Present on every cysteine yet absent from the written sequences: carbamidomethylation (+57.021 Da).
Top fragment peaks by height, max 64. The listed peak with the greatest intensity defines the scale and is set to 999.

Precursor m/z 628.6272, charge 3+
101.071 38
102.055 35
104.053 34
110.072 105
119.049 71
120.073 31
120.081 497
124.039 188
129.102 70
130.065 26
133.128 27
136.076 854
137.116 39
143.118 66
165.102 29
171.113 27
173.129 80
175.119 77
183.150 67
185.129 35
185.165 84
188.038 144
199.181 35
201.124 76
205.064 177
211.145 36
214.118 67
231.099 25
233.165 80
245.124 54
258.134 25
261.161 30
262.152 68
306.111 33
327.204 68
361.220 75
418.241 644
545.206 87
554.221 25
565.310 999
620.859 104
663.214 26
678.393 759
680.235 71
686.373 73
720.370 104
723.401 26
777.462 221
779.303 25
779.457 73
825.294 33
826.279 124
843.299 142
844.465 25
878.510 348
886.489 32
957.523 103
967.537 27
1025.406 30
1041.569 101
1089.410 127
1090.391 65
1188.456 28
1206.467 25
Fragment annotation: y1 +R 175.119, y2 +S 262.152, y3 +V 361.220, y4 +G 418.241, y5 +F 565.310, y6 +L 678.393, y7 +V 777.462, y8 +T 878.510, y9 +Y 1041.569, b2 +GM[Oxidation] 205.064, b3 +T 306.111, b6 +EMN 680.235, b7 +Y 843.299, y2-NH3 245.124, b6-NH3 663.214, b7-CH4SO 779.303, b7-H2O 825.294, b7-NH3 826.279, b9-H2O 1089.410, b9-NH3 1090.391, int. TV-CO 173.129, int. TV 201.124, int. TE 231.099, int. LF-CO 233.165, int. LF 261.161, Imm-E 102.055, Imm-M 104.053, Imm-F 120.081, Imm-Y 136.076
Peptide: GM[Oxidation]TEMNYYTVLFGVSR - 0.99
PTMs: oxidation on M2; Formula: C83H126N20O26S2; Calculated mass: 1882.8594 Da; Explained intensity: 74%; Bonds covered: 12 of 15; Source protein: Citrate synthase, mitochondrial (CS, O75390); Precursor neutral mass: 1882.860 Da; Order not shown by the fragments: G1-M2, E4-N6

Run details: The sample is from Homo sapiens. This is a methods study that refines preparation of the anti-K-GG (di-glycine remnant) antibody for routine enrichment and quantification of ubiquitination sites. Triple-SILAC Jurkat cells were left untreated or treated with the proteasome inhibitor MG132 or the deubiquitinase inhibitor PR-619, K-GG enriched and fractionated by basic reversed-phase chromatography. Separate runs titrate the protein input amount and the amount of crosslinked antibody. Recorded for this sample: strain: Jurkat; extract: K-GG peptide immunoprecipitation; method: SILAC triple labelling (light/medium/heavy), basic reversed-phase fractionation; fraction: basic reversed-phase fraction 8. MS/MS fragmentation: HCD.